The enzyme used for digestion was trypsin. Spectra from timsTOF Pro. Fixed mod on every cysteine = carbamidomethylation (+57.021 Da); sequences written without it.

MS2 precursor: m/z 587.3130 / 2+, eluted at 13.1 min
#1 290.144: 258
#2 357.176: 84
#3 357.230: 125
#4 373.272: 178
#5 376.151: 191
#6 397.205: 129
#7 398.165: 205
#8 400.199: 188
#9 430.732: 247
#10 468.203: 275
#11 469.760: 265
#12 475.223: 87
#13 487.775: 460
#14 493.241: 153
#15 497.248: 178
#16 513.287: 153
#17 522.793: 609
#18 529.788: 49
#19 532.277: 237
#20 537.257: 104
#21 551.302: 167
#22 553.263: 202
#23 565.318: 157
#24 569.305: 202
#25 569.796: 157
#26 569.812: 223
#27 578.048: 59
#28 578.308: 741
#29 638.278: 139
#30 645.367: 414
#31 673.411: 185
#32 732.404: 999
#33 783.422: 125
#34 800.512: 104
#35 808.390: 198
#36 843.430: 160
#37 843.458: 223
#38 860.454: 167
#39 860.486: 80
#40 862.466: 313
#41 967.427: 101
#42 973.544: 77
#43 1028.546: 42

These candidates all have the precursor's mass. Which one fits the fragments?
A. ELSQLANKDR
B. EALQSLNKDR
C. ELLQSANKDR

B fits best. b and y ions matched: 3 for A, 8 for B and 3 for C.

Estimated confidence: very strong, 99%
Fragment annotation: 290.144 (y2), 532.277 (y4), 645.367 (y5), 732.404 (y6), 860.454 (y7), 430.732 (y7(2+)), 973.544 (y8), 522.793 (y9(2+)), 843.430 (y7-NH3), 578.308 (precursor-H2O(2+))